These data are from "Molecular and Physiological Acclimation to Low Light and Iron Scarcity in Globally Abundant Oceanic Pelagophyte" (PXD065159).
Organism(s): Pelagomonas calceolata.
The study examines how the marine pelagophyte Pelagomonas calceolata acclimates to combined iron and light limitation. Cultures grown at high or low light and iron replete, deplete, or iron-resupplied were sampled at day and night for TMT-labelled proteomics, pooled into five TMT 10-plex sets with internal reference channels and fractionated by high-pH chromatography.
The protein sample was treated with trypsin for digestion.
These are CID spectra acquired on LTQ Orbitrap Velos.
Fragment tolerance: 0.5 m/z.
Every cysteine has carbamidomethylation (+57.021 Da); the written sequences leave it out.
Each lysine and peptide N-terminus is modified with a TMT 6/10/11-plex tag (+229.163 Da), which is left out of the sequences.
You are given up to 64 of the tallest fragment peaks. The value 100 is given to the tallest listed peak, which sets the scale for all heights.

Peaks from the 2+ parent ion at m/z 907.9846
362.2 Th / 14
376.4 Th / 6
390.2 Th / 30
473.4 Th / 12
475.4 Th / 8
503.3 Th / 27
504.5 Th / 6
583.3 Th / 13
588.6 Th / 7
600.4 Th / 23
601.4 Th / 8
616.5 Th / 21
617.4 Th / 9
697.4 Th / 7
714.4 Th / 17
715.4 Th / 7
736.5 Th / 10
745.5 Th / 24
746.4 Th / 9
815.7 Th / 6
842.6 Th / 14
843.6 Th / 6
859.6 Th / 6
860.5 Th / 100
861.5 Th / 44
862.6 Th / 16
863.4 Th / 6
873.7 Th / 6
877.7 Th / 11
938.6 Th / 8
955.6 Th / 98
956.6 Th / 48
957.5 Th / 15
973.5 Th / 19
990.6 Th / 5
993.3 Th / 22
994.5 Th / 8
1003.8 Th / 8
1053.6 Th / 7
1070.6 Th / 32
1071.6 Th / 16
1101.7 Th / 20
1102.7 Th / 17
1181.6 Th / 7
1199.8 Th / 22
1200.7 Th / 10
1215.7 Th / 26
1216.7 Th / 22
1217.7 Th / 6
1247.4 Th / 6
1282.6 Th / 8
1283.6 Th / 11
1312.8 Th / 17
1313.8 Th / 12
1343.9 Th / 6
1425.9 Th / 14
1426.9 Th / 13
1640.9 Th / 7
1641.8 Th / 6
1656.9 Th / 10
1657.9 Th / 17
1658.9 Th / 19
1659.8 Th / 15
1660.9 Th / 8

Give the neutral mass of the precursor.
The value is 1813.955 Da, the product of (m/z − 1.00728) and 2.

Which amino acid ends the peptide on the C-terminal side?
Arginine (R)

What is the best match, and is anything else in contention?
  CLLEDLQNPTLNR (confidence 99%)

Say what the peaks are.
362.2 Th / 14 [a1]
376.4 Th / 6 [?]
390.2 Th / 30 [b1]
473.4 Th / 12 [?]
475.4 Th / 8 [a2]
503.3 Th / 27 [y4 or b2]
504.5 Th / 6 [?]
583.3 Th / 13 [y5-NH3]
588.6 Th / 7 [a3]
600.4 Th / 23 [y5 or y10²⁺]
601.4 Th / 8 [?]
616.5 Th / 21 [b3]
617.4 Th / 9 [b3 13C]
697.4 Th / 7 [y6-NH3]
714.4 Th / 17 [y6]
715.4 Th / 7 [y6 13C]
736.5 Th / 10 [?]
745.5 Th / 24 [b4]
746.4 Th / 9 [b4 13C]
815.7 Th / 6 [?]
842.6 Th / 14 [y7]
843.6 Th / 6 [y7 13C]
859.6 Th / 6 [?]
860.5 Th / 100 [b5]
861.5 Th / 44 [b5 13C]
862.6 Th / 16 [?]
863.4 Th / 6 [?]
873.7 Th / 6 [?]
877.7 Th / 11 [?]
938.6 Th / 8 [y8-NH3]
955.6 Th / 98 [y8]
956.6 Th / 48 [y8 13C]
957.5 Th / 15 [?]
973.5 Th / 19 [b6]
990.6 Th / 5 [?]
993.3 Th / 22 [?]
994.5 Th / 8 [?]
1003.8 Th / 8 [?]
1053.6 Th / 7 [y9-NH3]
1070.6 Th / 32 [y9]
1071.6 Th / 16 [y9 13C]
1101.7 Th / 20 [b7]
1102.7 Th / 17 [b7 13C]
1181.6 Th / 7 [y10-H2O]
1199.8 Th / 22 [y10]
1200.7 Th / 10 [y10 13C]
1215.7 Th / 26 [b8]
1216.7 Th / 22 [b8 13C]
1217.7 Th / 6 [?]
1247.4 Th / 6 [?]
1282.6 Th / 8 [?]
1283.6 Th / 11 [?]
1312.8 Th / 17 [y11 or b9]
1313.8 Th / 12 [?]
1343.9 Th / 6 [?]
1425.9 Th / 14 [y12]
1426.9 Th / 13 [y12 13C]
1640.9 Th / 7 [b12]
1641.8 Th / 6 [b12 13C]
1656.9 Th / 10 [?]
1657.9 Th / 17 [?]
1658.9 Th / 19 [?]
1659.8 Th / 15 [?]
1660.9 Th / 8 [?]

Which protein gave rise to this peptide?
Importin N-terminal domain-containing protein (PCAL00307_LOCUS4520, A0A7S3ZP83), residues 701 to 713; the same sequence is also encoded elsewhere (other genes: 6).

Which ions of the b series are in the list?
b1, b3, b4, b5, b6, b7, b8 and b12.